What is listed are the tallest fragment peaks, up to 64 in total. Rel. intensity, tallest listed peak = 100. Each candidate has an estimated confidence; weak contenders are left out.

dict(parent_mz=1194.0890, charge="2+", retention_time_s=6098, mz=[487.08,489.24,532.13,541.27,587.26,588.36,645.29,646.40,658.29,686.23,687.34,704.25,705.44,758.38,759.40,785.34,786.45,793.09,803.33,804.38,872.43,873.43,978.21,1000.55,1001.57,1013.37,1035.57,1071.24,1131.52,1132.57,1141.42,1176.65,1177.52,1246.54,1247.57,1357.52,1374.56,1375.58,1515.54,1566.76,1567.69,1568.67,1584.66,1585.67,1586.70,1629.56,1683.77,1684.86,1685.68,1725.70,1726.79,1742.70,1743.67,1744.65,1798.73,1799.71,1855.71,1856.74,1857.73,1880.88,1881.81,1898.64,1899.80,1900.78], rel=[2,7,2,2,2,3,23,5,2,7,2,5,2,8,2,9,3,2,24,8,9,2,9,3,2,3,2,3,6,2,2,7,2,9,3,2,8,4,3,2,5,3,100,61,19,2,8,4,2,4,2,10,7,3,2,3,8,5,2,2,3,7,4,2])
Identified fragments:
489.24: y4
588.36: y5
645.29: y6
758.38: y7
872.43: y8
1000.55: y9
1131.52: y10
1246.54: y11
1374.56: y12
1584.66: y14
1683.77: y15
1798.73: y16
1855.71: y17
978.21: y18++
1035.57: y19++
532.13: b5
704.25: b7
803.33: b8
1013.37: b10
1141.42: b11
1515.54: b14
1629.56: b15
1742.70: b16
1357.52: y12-NH3
1566.76: y14-H2O
1567.69: y14-NH3
686.23: b7-H2O
785.34: b8-H2O
1725.70: b16-NH3
1880.88: b18-H2O
1881.81: b18-NH3
646.40: y6 13C
687.34: b7-H2O 13C
705.44: b7 13C
759.40: y7 13C
786.45: b8-H2O 13C
804.38: b8 13C
873.43: y8 13C
1001.57: y9 13C
1132.57: y10 13C
1247.57: y11 13C
1375.58: y12 13C
1568.67: y14-NH3 13C
1585.67: y14 13C
1684.86: y15 13C
1726.79: b16-NH3 13C
1743.67: b16 13C
1856.74: y17 13C
Candidates, best first:
1. VFADVGDVPIQDMQNLGVNEAR - high
Modifications: none; Elemental formula: C102H163N29O35S; Calculated monoisotopic mass: 2386.1587 Da; Error: +2.0 ppm; Residues the ladder does not order: V1-A3, P9-I10, N19-R22

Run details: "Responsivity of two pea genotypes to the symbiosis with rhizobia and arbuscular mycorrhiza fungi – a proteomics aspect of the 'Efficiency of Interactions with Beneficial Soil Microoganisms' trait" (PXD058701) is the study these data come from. Taxonomy: Lathyrus oleraceus. Experimental condition: strain: k-8274 (cv. Vendevil, highly responsive); material: root; treatment: Rhizobium leguminosarum bv. viciae RCAM 1026 + arbuscular mycorrhizal fungi; time: 4 weeks growth; medium: non-sterile soil. The protein sample was treated with trypsin for digestion. Instrument = LTQ Orbitrap; fragmentation = CID. Fragments were measured at unit resolution, so match them within 0.5 m/z.